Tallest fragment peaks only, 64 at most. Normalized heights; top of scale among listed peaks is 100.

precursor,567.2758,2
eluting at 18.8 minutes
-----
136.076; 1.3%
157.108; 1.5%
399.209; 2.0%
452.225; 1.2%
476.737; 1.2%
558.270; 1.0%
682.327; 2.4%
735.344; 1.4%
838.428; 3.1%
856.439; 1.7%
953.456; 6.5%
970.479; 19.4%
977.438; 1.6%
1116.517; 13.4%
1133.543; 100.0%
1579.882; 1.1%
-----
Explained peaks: [(136.076, "Imm-Y"), (399.209, "b_3+"), (452.225, "y_3+"), (476.737, "b_8++"), (558.270, "prec-H2O++"), (682.327, "b_6+"), (735.344, "y_6+"), (838.428, "b_7+"), (977.438, "y_8+"), (1133.543, "prec+")]
First choice: RQNPGERNY
Chance of being right: 0.90
Also possible: none close
Chemical formula: C46H72N18O16; Bonds covered: 5 of 8; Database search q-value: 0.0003; From protein: Unconventional myosin-X (MYO10, Q9HD67); Position in protein: 252-260; Organism: Homo sapiens; Measured neutral mass: 1132.537 Da; Order taken from the database: Q2-N3, P4-E6

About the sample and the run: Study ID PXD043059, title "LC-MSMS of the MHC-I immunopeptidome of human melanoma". Organism(s): Homo sapiens. Sample conditions: extract: MHC class I immunoprecipitated peptides. The samples were not digested with a protease. What were the spectra measured on? orbitrap.